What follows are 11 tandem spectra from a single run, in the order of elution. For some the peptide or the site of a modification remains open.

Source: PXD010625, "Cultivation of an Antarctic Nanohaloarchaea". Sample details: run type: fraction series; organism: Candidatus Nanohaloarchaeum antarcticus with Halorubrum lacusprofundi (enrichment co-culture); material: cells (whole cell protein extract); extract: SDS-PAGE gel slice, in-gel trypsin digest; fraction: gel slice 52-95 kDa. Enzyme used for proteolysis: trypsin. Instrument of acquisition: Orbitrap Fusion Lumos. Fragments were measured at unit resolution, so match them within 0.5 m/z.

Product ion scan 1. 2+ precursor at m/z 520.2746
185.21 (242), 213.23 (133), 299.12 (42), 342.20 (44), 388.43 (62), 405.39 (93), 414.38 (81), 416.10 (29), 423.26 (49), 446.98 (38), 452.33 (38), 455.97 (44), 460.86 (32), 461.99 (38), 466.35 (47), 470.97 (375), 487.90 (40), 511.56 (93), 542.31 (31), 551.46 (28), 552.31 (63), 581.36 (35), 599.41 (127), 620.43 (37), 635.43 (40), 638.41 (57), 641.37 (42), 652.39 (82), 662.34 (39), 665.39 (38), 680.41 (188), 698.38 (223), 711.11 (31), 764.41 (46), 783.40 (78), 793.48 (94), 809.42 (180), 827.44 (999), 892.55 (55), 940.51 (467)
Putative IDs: {"VLEVH(cam)EKE": 0.75}
Ions assigned:
185.21 242 a(2)
213.23 133 b(2)
299.12 42 ?
342.20 44 b(3)
388.43 62 ?
405.39 93 y(3) or y(6)-H2O^2
414.38 81 y(6)^2
416.10 29 ?
423.26 49 b(4)-H2O
446.98 38 ?
452.33 38 ?
455.97 44 ?
460.86 32 ?
461.99 38 ?
466.35 47 ?
470.97 375 y(7)^2
487.90 40 ?
511.56 93 prec-H2O^2
542.31 31 ?
551.46 28 ?
552.31 63 ?
581.36 35 y(4)-H2O
599.41 127 y(4)
620.43 37 ?
635.43 40 b(5)
638.41 57 ?
641.37 42 ?
652.39 82 ?
662.34 39 ?
665.39 38 ?
680.41 188 y(5)-H2O
698.38 223 y(5)
711.11 31 ?
764.41 46 b(6)
783.40 78 ?
793.48 94 ?
809.42 180 y(6)-H2O
827.44 999 y(6)
892.55 55 b(7)
940.51 467 y(7)

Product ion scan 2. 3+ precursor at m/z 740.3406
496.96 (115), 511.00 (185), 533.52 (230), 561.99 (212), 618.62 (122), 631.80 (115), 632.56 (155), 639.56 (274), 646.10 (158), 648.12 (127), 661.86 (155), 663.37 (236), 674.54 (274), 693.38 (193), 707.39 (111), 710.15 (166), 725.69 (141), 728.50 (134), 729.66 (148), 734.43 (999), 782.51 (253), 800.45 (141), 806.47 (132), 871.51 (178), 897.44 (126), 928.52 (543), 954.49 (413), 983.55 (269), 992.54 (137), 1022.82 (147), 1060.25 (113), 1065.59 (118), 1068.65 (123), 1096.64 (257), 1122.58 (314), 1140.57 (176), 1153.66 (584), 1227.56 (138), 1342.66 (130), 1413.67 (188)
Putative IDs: {"HRN(deam)GNIIADSGEGYASESNAR": 0.70, "HRNGN(deam)IIADSGEGYASESNAR": 0.15, "HR(cit)NGNIIADSGEGYASESNAR": 0.10}
Ions assigned for the leading candidate:
496.96 115 b(9)^2
511.00 185 ?
533.52 230 ?
561.99 212 y(11)-H2O^2
618.62 122 ?
631.80 115 ?
632.56 155 ?
639.56 274 ?
646.10 158 ?
648.12 127 ?
661.86 155 b(13)^2
663.37 236 y(6)
674.54 274 ?
693.38 193 b(6)
707.39 111 y(14)^2
710.15 166 ?
725.69 141 ?
728.50 134 ?
729.66 148 ?
734.43 999 y(7)
782.51 253 ?
800.45 141 ?
806.47 132 b(7)
871.51 178 ?
897.44 126 y(8)
928.52 543 ?
954.49 413 y(9)
983.55 269 ?
992.54 137 b(9)
1022.82 147 ?
1060.25 113 ?
1065.59 118 ?
1068.65 123 ?
1096.64 257 ?
1122.58 314 ?
1140.57 176 y(11)
1153.66 584 ?
1227.56 138 y(12)
1342.66 130 y(13)
1413.67 188 y(14)

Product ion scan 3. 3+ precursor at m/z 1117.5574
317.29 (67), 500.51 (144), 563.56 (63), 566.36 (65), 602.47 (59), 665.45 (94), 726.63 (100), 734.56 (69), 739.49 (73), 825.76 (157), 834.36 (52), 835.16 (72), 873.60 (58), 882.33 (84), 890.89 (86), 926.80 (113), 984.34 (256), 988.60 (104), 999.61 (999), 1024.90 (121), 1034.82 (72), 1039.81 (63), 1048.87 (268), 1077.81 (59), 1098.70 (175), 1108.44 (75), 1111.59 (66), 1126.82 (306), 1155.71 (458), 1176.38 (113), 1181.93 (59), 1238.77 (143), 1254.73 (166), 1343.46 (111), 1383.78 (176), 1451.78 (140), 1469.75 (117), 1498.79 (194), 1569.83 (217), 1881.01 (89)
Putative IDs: {"VLDTHVHADHISGSPTLADEVGVPYHLGDAAR picked at isotope +1": 0.99}
Ions assigned:
317.29 67 y(3)
500.51 144 y(9)^2
563.56 63 b(10)^2
566.36 65 b(5)
602.47 59 y(6)
665.45 94 b(6)
726.63 100 b(14)-H2O^2 or b(21)-H2O^3
734.56 69 ?
739.49 73 y(7)
825.76 157 b(16)-H2O^2
834.36 52 b(16)^2
835.16 72 ?
873.60 58 b(8)
882.33 84 ?
890.89 86 b(17)^2
926.80 113 b(18)^2
984.34 256 b(19)^2 or y(19)^2
988.60 104 b(9)
999.61 999 y(9)
1024.90 121 ?
1034.82 72 ?
1039.81 63 b(20)-H2O^2
1048.87 268 b(20)^2
1077.81 59 ?
1098.70 175 y(10)
1108.44 75 ?
1111.59 66 prec-H2O^3
1126.82 306 b(22)^2
1155.71 458 y(11)
1176.38 113 b(23)^2
1181.93 59 y(23)^2
1238.77 143 b(11)
1254.73 166 y(12)
1343.46 111 y(26)^2
1383.78 176 y(13)
1451.78 140 b(14)-H2O
1469.75 117 b(14)
1498.79 194 y(14)
1569.83 217 y(15)
1881.01 89 y(18)

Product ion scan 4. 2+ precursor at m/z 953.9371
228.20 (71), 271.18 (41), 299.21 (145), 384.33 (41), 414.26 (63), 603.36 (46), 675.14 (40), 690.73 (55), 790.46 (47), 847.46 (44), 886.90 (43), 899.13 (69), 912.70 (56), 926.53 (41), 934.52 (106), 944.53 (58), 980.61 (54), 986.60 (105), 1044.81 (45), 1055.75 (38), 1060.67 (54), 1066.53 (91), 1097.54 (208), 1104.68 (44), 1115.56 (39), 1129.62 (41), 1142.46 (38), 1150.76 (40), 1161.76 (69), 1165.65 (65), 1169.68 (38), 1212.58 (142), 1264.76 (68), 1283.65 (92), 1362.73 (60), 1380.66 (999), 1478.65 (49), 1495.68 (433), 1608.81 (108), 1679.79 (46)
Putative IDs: {"GGIAIDPADYSEDE(cam)LER": 0.35, "GGIAIDPADYSEDELE(cam)R": 0.30}
Ions assigned for the leading candidate:
228.20 71 b(3)
271.18 41 a(4)
299.21 145 b(4)
384.33 41 a(5)
414.26 63 ?
603.36 46 y(4)
675.14 40 ?
690.73 55 ?
790.46 47 ?
847.46 44 y(6)
886.90 43 ?
899.13 69 ?
912.70 56 ?
926.53 41 ?
934.52 106 y(7)
944.53 58 ?
980.61 54 ?
986.60 105 ?
1044.81 45 ?
1055.75 38 ?
1060.67 54 b(11)
1066.53 91 ?
1097.54 208 y(8)
1104.68 44 ?
1115.56 39 ?
1129.62 41 ?
1142.46 38 ?
1150.76 40 ?
1161.76 69 ?
1165.65 65 ?
1169.68 38 ?
1212.58 142 y(9)
1264.76 68 ?
1283.65 92 y(10)
1362.73 60 y(11)-H2O
1380.66 999 y(11)
1478.65 49 y(12)-NH3
1495.68 433 y(12)
1608.81 108 y(13)
1679.79 46 y(14)

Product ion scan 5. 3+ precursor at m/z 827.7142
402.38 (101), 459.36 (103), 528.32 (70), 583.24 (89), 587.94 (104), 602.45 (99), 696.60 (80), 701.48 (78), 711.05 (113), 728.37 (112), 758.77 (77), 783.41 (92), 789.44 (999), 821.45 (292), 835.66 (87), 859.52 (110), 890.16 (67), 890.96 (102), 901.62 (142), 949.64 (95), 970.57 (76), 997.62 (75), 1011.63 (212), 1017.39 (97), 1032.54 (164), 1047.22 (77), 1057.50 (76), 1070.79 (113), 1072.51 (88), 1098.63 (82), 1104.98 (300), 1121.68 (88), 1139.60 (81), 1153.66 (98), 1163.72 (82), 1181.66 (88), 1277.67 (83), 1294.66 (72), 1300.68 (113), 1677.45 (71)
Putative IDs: {"DRPYRDEAAENMMAELEANVR picked at isotope +1": 0.99}
Ions assigned:
402.38 101 b(6)^2
459.36 103 y(4)
528.32 70 ?
583.24 89 ?
587.94 104 ?
602.45 99 b(10)^2
696.60 80 ?
701.48 78 y(6)
711.05 113 ?
728.37 112 ?
758.77 77 ?
783.41 92 ?
789.44 999 y(20)^3
821.45 292 prec-H2O^3
835.66 87 ?
859.52 110 ?
890.16 67 ?
890.96 102 ?
901.62 142 y(8)
949.64 95 ?
970.57 76 ?
997.62 75 ?
1011.63 212 b(17)^2
1017.39 97 ?
1032.54 164 y(9)
1047.22 77 b(18)^2
1057.50 76 b(9)-NH3
1070.79 113 ?
1072.51 88 ?
1098.63 82 ?
1104.98 300 y(19)^2
1121.68 88 ?
1139.60 81 ?
1153.66 98 b(20)^2
1163.72 82 y(10)
1181.66 88 ?
1277.67 83 y(11)
1294.66 72 ?
1300.68 113 ?
1677.45 71 ?

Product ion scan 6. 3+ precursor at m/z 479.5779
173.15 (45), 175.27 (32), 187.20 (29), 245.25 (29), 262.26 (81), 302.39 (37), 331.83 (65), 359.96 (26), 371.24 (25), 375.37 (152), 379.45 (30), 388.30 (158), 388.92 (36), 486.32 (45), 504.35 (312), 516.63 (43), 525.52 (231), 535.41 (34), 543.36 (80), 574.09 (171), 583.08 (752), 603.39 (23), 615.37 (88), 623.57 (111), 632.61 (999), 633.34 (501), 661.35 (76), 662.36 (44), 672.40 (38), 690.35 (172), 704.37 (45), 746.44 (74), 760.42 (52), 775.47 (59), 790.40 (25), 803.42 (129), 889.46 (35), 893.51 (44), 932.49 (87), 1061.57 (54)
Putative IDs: {"GDVDRFLEELSR picked at isotope +1": 0.99}
Ions assigned:
173.15 45 b(2)
175.27 32 y(1)
187.20 29 ?
245.25 29 y(2)-NH3
262.26 81 y(2)
302.39 37 ?
331.83 65 ?
359.96 26 ?
371.24 25 ?
375.37 152 y(3)
379.45 30 ?
388.30 158 ?
388.92 36 ?
486.32 45 y(4)-H2O
504.35 312 y(4)
516.63 43 ?
525.52 231 y(8)^2
535.41 34 ?
543.36 80 b(5)
574.09 171 y(9)-H2O^2
583.08 752 y(9)^2
603.39 23 ?
615.37 88 y(5)-H2O
623.57 111 y(10)-H2O^2
632.61 999 y(10)^2
633.34 501 y(5)
661.35 76 ?
662.36 44 ?
672.40 38 b(6)-H2O
690.35 172 b(6)
704.37 45 ?
746.44 74 y(6)
760.42 52 ?
775.47 59 ?
790.40 25 ?
803.42 129 b(7)
889.46 35 ?
893.51 44 y(7)
932.49 87 b(8)
1061.57 54 b(9)

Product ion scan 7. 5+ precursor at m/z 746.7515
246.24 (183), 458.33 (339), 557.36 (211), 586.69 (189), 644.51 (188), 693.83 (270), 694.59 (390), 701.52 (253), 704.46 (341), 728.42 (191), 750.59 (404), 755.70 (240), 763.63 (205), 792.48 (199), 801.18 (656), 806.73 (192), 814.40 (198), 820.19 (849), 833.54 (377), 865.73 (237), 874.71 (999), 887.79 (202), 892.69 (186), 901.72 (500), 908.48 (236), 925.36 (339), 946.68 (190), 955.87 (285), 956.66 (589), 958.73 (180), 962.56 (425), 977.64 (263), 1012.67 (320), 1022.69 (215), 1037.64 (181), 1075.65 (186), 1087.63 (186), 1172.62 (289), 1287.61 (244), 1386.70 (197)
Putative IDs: unassigned

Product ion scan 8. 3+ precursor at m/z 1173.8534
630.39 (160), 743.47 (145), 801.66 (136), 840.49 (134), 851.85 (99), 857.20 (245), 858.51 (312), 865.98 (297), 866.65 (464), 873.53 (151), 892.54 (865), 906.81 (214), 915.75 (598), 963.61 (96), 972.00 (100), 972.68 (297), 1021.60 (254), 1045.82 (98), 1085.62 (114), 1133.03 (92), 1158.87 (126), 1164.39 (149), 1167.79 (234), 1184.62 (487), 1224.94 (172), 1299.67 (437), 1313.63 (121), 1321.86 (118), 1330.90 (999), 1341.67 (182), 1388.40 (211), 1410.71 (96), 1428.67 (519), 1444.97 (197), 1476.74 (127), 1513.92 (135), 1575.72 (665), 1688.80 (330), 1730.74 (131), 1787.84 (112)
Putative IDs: {"EYAEHIDPDRDPYEVLFEDYEPC(cam)LSMER picked at isotope +2": 0.90}
Ions assigned:
630.39 160 b(5)
743.47 145 b(6)
801.66 136 b(13)^2
840.49 134 b(7)-H2O
851.85 99 ?
857.20 245 b(14)-H2O^2
858.51 312 b(7)
865.98 297 b(14)^2
866.65 464 ?
873.53 151 ?
892.54 865 y(7)
906.81 214 ?
915.75 598 b(15)^2
963.61 96 ?
972.00 100 b(16)^2
972.68 297 ?
1021.60 254 y(8)
1045.82 98 b(17)^2
1085.62 114 ?
1133.03 92 ?
1158.87 126 b(19)-H2O^2
1164.39 149 ?
1167.79 234 b(19)^2
1184.62 487 y(9)
1224.94 172 y(19)^2
1299.67 437 y(10)
1313.63 121 b(21)^2 or a(11)
1321.86 118 y(21)-H2O^2
1330.90 999 y(21)^2
1341.67 182 b(11)
1388.40 211 y(22)^2
1410.71 96 y(11)-H2O or a(12)
1428.67 519 y(11)
1444.97 197 y(23)^2
1476.74 127 ?
1513.92 135 ?
1575.72 665 y(12)
1688.80 330 y(13)
1730.74 131 b(14)
1787.84 112 y(14)

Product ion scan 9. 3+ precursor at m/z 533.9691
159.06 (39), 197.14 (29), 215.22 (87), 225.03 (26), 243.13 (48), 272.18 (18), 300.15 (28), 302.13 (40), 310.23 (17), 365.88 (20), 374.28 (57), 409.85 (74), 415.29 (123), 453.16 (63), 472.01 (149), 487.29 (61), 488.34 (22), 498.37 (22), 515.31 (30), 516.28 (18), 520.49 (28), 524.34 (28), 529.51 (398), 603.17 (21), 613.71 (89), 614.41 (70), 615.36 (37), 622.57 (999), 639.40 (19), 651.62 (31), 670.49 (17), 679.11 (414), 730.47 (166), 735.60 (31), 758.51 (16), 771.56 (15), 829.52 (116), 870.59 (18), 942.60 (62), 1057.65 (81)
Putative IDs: {"ELIWDLVDKIAQR picked at isotope +1": 0.99}
Ions assigned:
159.06 39 immonium W
197.14 29 ?
215.22 87 a(2)
225.03 26 ?
243.13 48 b(2)
272.18 18 ?
300.15 28 ?
302.13 40 ?
310.23 17 ?
365.88 20 ?
374.28 57 y(3)
409.85 74 ?
415.29 123 y(7)^2
453.16 63 ?
472.01 149 y(8)^2
487.29 61 y(4)
488.34 22 y(4)+i
498.37 22 ?
515.31 30 ?
516.28 18 ?
520.49 28 y(9)-H2O^2
524.34 28 b(4)-H2O
529.51 398 y(9)^2
603.17 21 ?
613.71 89 b(10)^2 or y(10)-H2O^2
614.41 70 ?
615.36 37 ?
622.57 999 y(10)^2
639.40 19 ?
651.62 31 ?
670.49 17 ?
679.11 414 y(11)^2
730.47 166 y(6)
735.60 31 y(12)^2
758.51 16 ?
771.56 15 ?
829.52 116 y(7)
870.59 18 ?
942.60 62 y(8)
1057.65 81 y(9)

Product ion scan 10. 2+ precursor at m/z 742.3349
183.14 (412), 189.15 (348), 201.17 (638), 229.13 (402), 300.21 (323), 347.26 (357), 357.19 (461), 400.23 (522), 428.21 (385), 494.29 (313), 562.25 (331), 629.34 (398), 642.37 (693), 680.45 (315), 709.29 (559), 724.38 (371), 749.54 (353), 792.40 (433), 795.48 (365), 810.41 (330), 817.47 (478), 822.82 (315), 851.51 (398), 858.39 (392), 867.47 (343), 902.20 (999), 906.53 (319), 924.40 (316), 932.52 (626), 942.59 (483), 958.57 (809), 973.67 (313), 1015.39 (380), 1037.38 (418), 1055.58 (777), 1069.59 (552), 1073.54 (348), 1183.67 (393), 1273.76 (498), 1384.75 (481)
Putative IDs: {"DIAGAPDMSMFTGGI picked at isotope +1": 0.99}
Ions assigned:
183.14 412 ?
189.15 348 y(2)
201.17 638 a(2)
229.13 402 b(2)
300.21 323 b(3)
347.26 357 y(4)
357.19 461 b(4)
400.23 522 a(5)
428.21 385 b(5)
494.29 313 y(5)
562.25 331 ?
629.34 398 ?
642.37 693 ?
680.45 315 ?
709.29 559 ?
724.38 371 ?
749.54 353 ?
792.40 433 ?
795.48 365 ?
810.41 330 ?
817.47 478 ?
822.82 315 ?
851.51 398 ?
858.39 392 b(9)
867.47 343 ?
902.20 999 ?
906.53 319 ?
924.40 316 ?
932.52 626 ?
942.59 483 ?
958.57 809 y(9)
973.67 313 ?
1015.39 380 ?
1037.38 418 ?
1055.58 777 y(10)
1069.59 552 ?
1073.54 348 ?
1183.67 393 y(12)
1273.76 498 ?
1384.75 481 ?

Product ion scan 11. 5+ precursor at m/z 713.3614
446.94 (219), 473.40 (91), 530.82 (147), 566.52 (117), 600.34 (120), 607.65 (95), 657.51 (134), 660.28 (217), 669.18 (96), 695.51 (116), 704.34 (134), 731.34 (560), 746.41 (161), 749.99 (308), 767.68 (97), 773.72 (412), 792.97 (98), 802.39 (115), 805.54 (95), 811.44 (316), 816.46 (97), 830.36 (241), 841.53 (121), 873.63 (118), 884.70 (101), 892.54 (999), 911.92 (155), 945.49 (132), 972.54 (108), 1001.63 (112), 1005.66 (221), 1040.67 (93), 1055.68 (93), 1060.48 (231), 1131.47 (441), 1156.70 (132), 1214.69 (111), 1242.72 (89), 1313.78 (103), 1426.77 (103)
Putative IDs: {"ADRDSDAVDDALASLREAAQGSENVIPHIIDAVK picked at isotope +1": 0.90}
Ions assigned:
446.94 219 y(8)^2
473.40 91 b(9)^2
530.82 147 b(10)^2
566.52 117 b(11)^2
600.34 120 ?
607.65 95 ?
657.51 134 ?
660.28 217 b(6)
669.18 96 ?
695.51 116 ?
704.34 134 ?
731.34 560 b(7)
746.41 161 y(14)^2
749.99 308 y(21)^3
767.68 97 ?
773.72 412 y(22)^3
792.97 98 ?
802.39 115 a(8)
805.54 95 ?
811.44 316 y(23)^3
816.46 97 ?
830.36 241 b(8)
841.53 121 ?
873.63 118 ?
884.70 101 ?
892.54 999 y(8)
911.92 155 ?
945.49 132 b(9)
972.54 108 ?
1001.63 112 ?
1005.66 221 y(9)
1040.67 93 ?
1055.68 93 b(21)-H2O^2
1060.48 231 b(10)
1131.47 441 b(11)
1156.70 132 ?
1214.69 111 ?
1242.72 89 y(24)-H2O^2
1313.78 103 ?
1426.77 103 ?